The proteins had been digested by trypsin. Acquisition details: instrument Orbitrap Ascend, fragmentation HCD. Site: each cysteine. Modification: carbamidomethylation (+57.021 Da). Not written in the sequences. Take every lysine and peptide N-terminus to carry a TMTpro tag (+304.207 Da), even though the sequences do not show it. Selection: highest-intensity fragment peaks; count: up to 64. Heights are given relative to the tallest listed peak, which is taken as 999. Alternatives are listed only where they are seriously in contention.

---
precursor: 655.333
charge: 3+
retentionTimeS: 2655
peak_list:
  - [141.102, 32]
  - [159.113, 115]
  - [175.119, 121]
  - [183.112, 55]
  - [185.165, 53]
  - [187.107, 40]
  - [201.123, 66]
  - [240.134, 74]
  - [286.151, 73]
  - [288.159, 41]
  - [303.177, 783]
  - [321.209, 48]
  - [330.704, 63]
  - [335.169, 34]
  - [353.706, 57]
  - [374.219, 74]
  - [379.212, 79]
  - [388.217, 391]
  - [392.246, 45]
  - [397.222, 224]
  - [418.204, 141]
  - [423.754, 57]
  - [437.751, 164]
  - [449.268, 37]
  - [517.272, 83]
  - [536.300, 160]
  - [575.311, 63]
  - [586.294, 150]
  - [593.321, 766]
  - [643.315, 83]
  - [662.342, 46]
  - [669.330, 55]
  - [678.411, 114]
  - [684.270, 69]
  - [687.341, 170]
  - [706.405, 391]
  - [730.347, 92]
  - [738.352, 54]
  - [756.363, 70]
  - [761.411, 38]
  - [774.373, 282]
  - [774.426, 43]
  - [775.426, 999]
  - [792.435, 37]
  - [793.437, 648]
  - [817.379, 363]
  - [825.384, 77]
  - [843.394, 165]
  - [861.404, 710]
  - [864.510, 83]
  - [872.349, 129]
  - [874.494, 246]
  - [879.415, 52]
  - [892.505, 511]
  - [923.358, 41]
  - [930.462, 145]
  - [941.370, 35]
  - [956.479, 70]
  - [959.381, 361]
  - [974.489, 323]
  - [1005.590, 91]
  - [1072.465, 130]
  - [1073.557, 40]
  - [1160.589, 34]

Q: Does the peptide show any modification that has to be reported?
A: Yes (phosphorylation on S12).

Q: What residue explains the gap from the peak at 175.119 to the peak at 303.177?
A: The interval measures 128.058 and matches glutamine (Q), residue mass 128.059.

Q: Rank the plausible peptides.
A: SGSGISVISSTS(+79.97)VDQR, probability 0.90

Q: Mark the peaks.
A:
| m/z | ion |
|---|---|
| 159.11 | internal SV-CO |
| 175.12 | y1 |
| 183.11 | internal IS-H2O |
| 187.11 | internal SV |
| 201.12 | internal IS |
| 286.15 | y2-NH3 |
| 303.18 | y2 |
| 392.25 | b1 |
| 418.20 | y3 |
| 449.27 | b2 |
| 517.27 | y4 |
| 536.30 | b3 |
| 575.31 | b4-H2O |
| 586.29 | y5-H3PO4 |
| 593.32 | b4 |
| 678.41 | a5 |
| 684.27 | y5 |
| 687.34 | y6-H3PO4 |
| 706.41 | b5 |
| 774.37 | y7-H3PO4 |
| 775.43 | b6-H2O |
| 793.44 | b6 |
| 861.40 | y8-H3PO4 |
| 864.51 | a7 |
| 872.35 | y7 |
| 874.49 | b7-H2O |
| 892.51 | b7 |
| 941.37 | y8-H2O |
| 959.38 | y8 |
| 974.49 | y9-H3PO4 |
| 1005.59 | b8 |
| 1072.47 | y9 |
| 1073.56 | y10-H3PO4 |
| 1160.59 | y11-H3PO4 |

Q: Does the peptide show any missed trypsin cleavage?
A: None present.

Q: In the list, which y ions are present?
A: y1, y2, y3, y4, y5, y7, y8 and y9.

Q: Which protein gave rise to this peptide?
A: Intersectin-1 (ITSN1, Q15811), residues 313 to 328.